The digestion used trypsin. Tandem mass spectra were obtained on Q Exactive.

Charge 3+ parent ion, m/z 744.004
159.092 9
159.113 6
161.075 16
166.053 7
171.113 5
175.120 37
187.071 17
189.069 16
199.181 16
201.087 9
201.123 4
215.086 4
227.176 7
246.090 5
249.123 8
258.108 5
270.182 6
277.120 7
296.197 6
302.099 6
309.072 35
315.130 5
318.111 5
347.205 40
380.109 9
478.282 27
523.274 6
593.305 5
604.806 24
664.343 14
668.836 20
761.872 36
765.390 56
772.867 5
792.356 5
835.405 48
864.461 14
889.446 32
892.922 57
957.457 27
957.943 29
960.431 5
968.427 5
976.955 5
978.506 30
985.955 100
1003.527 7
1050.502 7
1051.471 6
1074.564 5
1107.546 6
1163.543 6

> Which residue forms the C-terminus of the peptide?
R, arginine.

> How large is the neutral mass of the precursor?
Using (m/z − 1.00728) × 3, the mass is 2228.990 Da.

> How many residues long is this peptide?
20 residues long.

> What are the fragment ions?
159.092 -> Imm-W, 161.075 -> internal-GM-CO, 175.120 -> y1, 187.071 -> internal-GE, 189.069 -> internal-GM, 246.090 -> internal-GMG, 302.099 -> internal-GED, 318.111 -> internal-MGE, 347.205 -> y3, 523.274 -> y10++, 604.806 -> y11++, 668.836 -> y12++, 761.872 -> y13++, 835.405 -> y14++, 889.446 -> y9, 892.922 -> y15++, 957.457 -> y16++, 976.955 -> y17-H2O++, 985.955 -> y17++, 1051.471 -> y18++

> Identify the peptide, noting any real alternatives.
1. AGMGEDFWQYRPATTGDTAR (99%)

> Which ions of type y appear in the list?
y1, y3, y9, y10, y11, y12, y13, y14, y15, y16, y17 and y18.